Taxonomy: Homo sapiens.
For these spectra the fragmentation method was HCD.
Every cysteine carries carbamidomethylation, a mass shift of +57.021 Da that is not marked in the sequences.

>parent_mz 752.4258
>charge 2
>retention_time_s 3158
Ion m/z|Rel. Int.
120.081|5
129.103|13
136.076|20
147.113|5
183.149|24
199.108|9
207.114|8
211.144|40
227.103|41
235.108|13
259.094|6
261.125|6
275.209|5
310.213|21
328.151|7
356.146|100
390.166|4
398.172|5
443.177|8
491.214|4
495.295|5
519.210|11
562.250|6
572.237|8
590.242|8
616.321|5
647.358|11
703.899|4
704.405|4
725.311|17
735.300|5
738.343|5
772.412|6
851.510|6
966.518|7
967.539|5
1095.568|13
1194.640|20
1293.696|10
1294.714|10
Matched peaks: 147.113 (y1 +K); 275.209 (y2 +K); 495.295 (y4 +GY); 966.518 (y8); 1095.568 (y9 +E); 1194.640 (y10 +V); 1293.696 (y11 +V); 647.358 (y11 2+); 703.899 (y12 2+ +L); 211.144 (b2 +PL); 310.213 (b3 +V); 129.103 (y1-H2O); 183.149 (a2); 136.076 (imm(Y)); 704.405 (y12 2+ iso1)
Call: PLVVEDKVEGYKK (0.99)
Modifications: none
Elemental formula: C69H114N16O21
Bond coverage: 8 of 12
Precursor neutral mass: 1502.837 Da
Order taken from the database: D6-E9, G10-Y11